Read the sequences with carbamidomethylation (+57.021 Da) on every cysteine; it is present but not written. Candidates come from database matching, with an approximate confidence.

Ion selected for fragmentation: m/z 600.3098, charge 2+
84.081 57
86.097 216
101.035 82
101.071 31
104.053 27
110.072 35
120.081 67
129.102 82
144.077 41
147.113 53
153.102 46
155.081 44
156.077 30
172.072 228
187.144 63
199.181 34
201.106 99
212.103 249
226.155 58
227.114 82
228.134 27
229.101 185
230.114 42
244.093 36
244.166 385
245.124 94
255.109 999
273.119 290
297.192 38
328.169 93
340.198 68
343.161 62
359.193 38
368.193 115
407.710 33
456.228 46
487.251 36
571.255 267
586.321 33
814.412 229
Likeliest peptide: [+43.0058]-GATLPMVQDPK
How sure: 85%
Runners-up: none
Molecular formula: C51H86N14O17S
Mass error: +2.9 ppm
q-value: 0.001
Measured neutral mass: 1198.605 Da
Order not fixed by the main ion series: P5-M6
Annotated peaks: {"K-NH3 immonium": 84.081, "L/I immonium": 86.097, "b1": 101.035, "Q immonium": 101.071, "M immonium": 104.053, "y1-H2O": 129.102, "a2": 144.077, "y1": 147.113, "b2": 172.072, "internal PM-CO": 201.106, "y2-H2O": 226.155, "internal VQ": 228.134, "internal PM": 229.101, "internal QD": 244.093, "y2": 244.166, "a3": 245.124, "b3-H2O": 255.109, "b3": 273.119, "internal PMV": 328.169, "internal VQD": 343.161, "y3": 359.193, "b4-H2O": 368.193, "y7 2+": 407.710, "internal PMVQ": 456.228, "y4": 487.251, "internal PMVQD": 571.255, "y5": 586.321, "y7": 814.412}

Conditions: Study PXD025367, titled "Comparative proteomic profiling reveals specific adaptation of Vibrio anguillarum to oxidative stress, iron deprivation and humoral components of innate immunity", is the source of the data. The study examines how the fish pathogen Vibrio anguillarum adapts its proteome to conditions mimicking vibriosis: growth phase, oxidative stress, iron limitation and exposure to salmon serum (complement). Cell pellets and secretomes were profiled by label-free proteomics. Recorded for this sample: organism: Vibrio anguillarum. Digested with trypsin. The peptide ions were fragmented by HCD; the mass spectrometer was Q Exactive.